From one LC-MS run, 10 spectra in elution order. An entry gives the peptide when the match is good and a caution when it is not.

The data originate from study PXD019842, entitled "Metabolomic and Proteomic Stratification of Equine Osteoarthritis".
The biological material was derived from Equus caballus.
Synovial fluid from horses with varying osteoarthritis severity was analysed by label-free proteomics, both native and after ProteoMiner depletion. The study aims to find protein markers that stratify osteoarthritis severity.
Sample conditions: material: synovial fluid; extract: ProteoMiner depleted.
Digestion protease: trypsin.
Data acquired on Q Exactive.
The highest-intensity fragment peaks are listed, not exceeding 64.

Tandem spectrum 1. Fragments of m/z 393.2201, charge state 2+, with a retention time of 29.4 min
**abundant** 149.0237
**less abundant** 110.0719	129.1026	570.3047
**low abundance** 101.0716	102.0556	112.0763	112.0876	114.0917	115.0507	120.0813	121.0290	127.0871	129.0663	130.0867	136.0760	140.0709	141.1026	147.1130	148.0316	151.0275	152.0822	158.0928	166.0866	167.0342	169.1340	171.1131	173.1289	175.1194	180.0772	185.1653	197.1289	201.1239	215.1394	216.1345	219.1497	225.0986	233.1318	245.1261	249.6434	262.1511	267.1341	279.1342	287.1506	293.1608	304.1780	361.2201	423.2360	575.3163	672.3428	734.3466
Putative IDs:
1) LSSHVSR (prob. 90%)
Calculated monoisotopic mass: 784.4192 Da
Error: +8.3 ppm
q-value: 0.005
Source protein: Alpha-2-macroglobulin (A2M, F6QAD8)
Specificity: one end was not made by the enzyme
Residues the ladder does not order: none
Fragment ions:
110.0719: imm. H
112.0876: imm. R-17
158.0928: y1-17
173.1289: a2
175.1194: y1
201.1239: b2
245.1261: y2-17
249.6434: y4^2
262.1511: y2
293.1608: y5^2
361.2201: y3
672.3428: y6

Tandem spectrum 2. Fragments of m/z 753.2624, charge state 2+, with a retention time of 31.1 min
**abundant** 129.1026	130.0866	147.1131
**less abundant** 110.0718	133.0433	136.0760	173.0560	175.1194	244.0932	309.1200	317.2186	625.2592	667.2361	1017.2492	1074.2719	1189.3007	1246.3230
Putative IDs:
1) GDAC[Carbamidomethyl]DDDMDGDGIK, carrying a sodium ion in place of a proton (+21.982 Da) at an undetermined site (prob. 90%)
Source protein: Thrombospondin-4 (THBS4, F7E0P3)
Fragment ions:
129.1026: y1-18
130.0866: y1-17
133.0433: imm. C(cam)
147.1131: y1
173.0560: b2
244.0932: b3
317.2186: y3
667.2361: y12^2
1017.2492: b9
1074.2719: b10
1189.3007: b11
1246.3230: b12

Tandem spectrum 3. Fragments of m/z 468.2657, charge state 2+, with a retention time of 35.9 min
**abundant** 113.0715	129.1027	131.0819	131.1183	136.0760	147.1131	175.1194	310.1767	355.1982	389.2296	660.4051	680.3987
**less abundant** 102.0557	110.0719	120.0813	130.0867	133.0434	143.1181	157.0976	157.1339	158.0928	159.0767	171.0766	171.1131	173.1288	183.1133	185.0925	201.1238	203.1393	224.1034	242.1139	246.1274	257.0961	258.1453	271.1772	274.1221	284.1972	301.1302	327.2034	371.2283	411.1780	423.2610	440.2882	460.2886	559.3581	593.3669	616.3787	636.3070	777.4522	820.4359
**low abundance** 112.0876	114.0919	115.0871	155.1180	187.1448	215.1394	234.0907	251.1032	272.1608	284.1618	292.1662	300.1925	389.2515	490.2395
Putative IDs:
1) GTPSGILYK (prob. 99%)
Calculated monoisotopic mass: 934.5124 Da
Error: +4.8 ppm
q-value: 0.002
Source protein: CD5 molecule like (CD5L, A0A9L0TP99)
Residues the ladder does not order: G1-T2, G5-I6
Fragment ions:
129.1027: y1-18
130.0867: y1-17
131.0819: a2
136.0760: imm. Y
147.1131: y1
159.0767: b2
224.1034: internal PSG-18
242.1139: internal PSG
258.1453: internal SGI
284.1972: internal GIL
292.1662: y2-18
310.1767: y2
355.1982: internal PSGI
371.2283: internal SGIL
389.2296: y7^2
423.2610: y3
593.3669: y5
680.3987: y6
777.4522: y7

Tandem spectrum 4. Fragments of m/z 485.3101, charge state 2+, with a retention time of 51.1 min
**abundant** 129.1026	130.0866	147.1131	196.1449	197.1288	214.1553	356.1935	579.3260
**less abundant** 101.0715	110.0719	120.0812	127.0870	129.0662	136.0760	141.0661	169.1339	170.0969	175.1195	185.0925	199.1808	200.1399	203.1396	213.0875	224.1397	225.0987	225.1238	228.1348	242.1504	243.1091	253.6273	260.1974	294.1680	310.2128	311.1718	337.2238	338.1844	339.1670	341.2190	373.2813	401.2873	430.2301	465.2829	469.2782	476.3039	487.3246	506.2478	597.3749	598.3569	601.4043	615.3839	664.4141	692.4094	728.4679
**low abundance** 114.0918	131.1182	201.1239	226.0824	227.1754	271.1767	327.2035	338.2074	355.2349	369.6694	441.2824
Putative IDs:
1) QLIQNLLK (prob. 98%)
Calculated monoisotopic mass: 968.6019 Da
Error: +3.9 ppm
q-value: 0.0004
Specificity: one end was not made by the enzyme
Residues the ladder does not order: Q1-L2
Fragment ions:
101.0715: a1
129.1026: y1-18
130.0866: y1-17
147.1131: y1
199.1808: internal LI-28
200.1399: internal NL-28
214.1553: a2
224.1397: b2-18
225.1238: b2-17
227.1754: internal LI
228.1348: internal NL
242.1504: b2
243.1091: internal QN
260.1974: y2
337.2238: b3-18
338.2074: b3-17
341.2190: internal NLL
355.2349: b3
356.1935: internal IQN
373.2813: y3
465.2829: b4-18
469.2782: internal LIQN
476.3039: precursor-18^2
487.3246: y4
579.3260: b5-18
598.3569: y5-17
615.3839: y5
692.4094: b6-18
728.4679: y6

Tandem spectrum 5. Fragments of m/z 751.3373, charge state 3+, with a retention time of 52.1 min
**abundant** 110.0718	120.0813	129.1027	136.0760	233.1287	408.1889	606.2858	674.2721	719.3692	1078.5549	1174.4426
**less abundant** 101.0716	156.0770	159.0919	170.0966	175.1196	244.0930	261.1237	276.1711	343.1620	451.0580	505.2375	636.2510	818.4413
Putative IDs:
1) C[Carbamidomethyl]YPRN[Ammonia-loss]PC[Carbamidomethyl]QDPYVLTSENR (prob. 35%)
Fragment ions:
101.0716: imm. Q
136.0760: imm. Y
175.1196: y1
233.1287: internal YP-28
244.0930: internal QD
261.1237: internal YP
505.2375: y4
606.2858: y5
636.2510: b10^2
674.2721: b5
719.3692: y6
818.4413: y7
1078.5549: y9
1174.4426: b9

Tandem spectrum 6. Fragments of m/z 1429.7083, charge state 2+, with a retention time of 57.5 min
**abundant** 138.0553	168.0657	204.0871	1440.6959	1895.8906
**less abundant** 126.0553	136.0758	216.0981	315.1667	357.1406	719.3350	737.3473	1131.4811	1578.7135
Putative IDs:
1) YTASSQVLLPSGDVPLVC[Carbamidomethyl]TVNHSN[Deamidated]GNK (prob. 20%)
2) YTASSQVLLPSGDVPLVC[Carbamidomethyl]TVNHSNGN[Deamidated]K (prob. 20%)
3) YTASSQVLLPSGDVPLVC[Carbamidomethyl]TVN[Deamidated]HSNGNK (prob. 15%)
The doubt is over which residue is modified.
Fragment ions, assuming the first:
136.0758: imm. Y
216.0981: internal SQ
315.1667: internal SQV
357.1406: internal PSGD
719.3350: b7-18
737.3473: b7
1131.4811: y10
1440.6959: y13
1895.8906: y18

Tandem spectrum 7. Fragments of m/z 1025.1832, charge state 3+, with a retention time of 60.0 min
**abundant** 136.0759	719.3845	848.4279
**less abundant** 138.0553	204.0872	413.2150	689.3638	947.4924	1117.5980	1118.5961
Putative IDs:
1) AAQAAYLVGVSDPNSQAGQQGLVEPTQFAR (prob. 60%)
Fragment ions:
136.0759: imm. Y
413.2150: b5
689.3638: b7
719.3845: y6
848.4279: y7
947.4924: y8
1117.5980: y10
1118.5961: y10 M+1

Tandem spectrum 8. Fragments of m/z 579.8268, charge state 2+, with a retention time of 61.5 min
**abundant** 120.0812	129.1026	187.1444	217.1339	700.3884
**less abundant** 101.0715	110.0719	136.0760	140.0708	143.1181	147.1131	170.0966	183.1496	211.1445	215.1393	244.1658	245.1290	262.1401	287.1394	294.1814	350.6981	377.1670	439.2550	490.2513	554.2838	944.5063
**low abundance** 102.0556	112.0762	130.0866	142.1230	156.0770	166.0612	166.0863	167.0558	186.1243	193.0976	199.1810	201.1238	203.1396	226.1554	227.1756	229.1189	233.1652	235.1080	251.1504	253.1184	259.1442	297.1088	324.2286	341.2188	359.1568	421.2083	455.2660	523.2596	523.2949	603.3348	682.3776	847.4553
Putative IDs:
1) TLPFPIIDDK (prob. 99%)
Calculated monoisotopic mass: 1157.6332 Da
Error: +5.0 ppm
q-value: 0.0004
Specificity: one end was not made by the enzyme
Residues the ladder does not order: T1-L2
Fragment ions:
120.0812: imm. F
129.1026: y1-18
130.0866: y1-17
147.1131: y1
183.1496: internal LP-28
187.1444: a2
199.1810: internal II-28
201.1238: internal ID-28
211.1445: internal LP
215.1393: b2
217.1339: internal PF-28
227.1756: internal II
229.1189: internal ID
245.1290: internal PF
262.1401: y2
294.1814: b3-18
324.2286: internal PII
350.6981: y6^2
359.1568: y3-18
377.1670: y3
439.2550: internal PIID
455.2660: internal LPFP
490.2513: y4
554.2838: internal PIIDD
603.3348: y5
682.3776: y6-18
700.3884: y6
847.4553: y7
944.5063: y8

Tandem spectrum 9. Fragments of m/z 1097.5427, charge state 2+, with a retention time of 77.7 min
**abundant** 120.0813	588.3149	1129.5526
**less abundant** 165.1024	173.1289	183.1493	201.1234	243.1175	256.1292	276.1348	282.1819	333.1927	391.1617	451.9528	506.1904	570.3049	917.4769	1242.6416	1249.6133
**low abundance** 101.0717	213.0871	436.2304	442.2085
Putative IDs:
1) SIFQDDFVIPDISEPGTWK (prob. 90%)
Calculated monoisotopic mass: 2193.0630 Da
Error: +3.6 ppm
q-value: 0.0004
Source protein: C4a anaphylatoxin (LOC100059239, A0A9L0R7H5)
Specificity: one end was not made by the enzyme
Residues the ladder does not order: S1-I2, F3-V8, P10-D11, I12-E14, P15-T17, W18-K19
Fragment ions:
101.0717: imm. Q
120.0813: imm. F
173.1289: a2
201.1234: b2
213.0871: internal PD
256.1292: internal PGT
276.1348: internal FQ
333.1927: y2
391.1617: internal FQD
442.2085: internal PGTW
506.1904: internal FQDD
570.3049: y5-18
588.3149: y5
917.4769: y8
1129.5526: y10
1242.6416: y11

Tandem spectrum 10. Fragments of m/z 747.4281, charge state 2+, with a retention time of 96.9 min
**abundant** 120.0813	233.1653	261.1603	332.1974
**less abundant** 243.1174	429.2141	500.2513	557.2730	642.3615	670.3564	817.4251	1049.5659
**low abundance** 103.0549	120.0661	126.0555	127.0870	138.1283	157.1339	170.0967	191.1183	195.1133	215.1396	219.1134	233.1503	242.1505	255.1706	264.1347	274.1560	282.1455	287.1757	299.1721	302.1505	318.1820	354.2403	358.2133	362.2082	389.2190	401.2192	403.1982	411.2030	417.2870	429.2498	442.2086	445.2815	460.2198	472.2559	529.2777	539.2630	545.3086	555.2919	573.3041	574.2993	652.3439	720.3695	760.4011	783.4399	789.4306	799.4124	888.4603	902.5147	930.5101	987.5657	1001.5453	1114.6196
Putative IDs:
1) IFAIPPSFAGIFLT (prob. 98%)
Calculated monoisotopic mass: 1492.8330 Da
Error: +5.8 ppm
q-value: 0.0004
Source protein: Ig mu chain C region (IGHM, A0A3Q2H908)
Specificity: one end was not made by the enzyme
Residues the ladder does not order: I1-F2, P5-G10
Fragment ions:
120.0661: y1
120.0813: imm. F
191.1183: internal FA-28
195.1133: internal PP
215.1396: y2-18
219.1134: internal FA
233.1503: y2
233.1653: a2
242.1505: internal AGI
261.1603: b2
264.1347: internal PPS-18
282.1455: internal PPS
318.1820: internal GIF
332.1974: b3
362.2082: y3-18
389.2190: internal FAGI
403.1982: internal PSFA
417.2870: a4
429.2141: internal PPSF
429.2498: internal FAIP
445.2815: b4
460.2198: internal PSFAG
500.2513: internal PPSFA
557.2730: internal PPSFAG
573.3041: internal PSFAGI
1001.5453: b10
1049.5659: y10
1114.6196: b11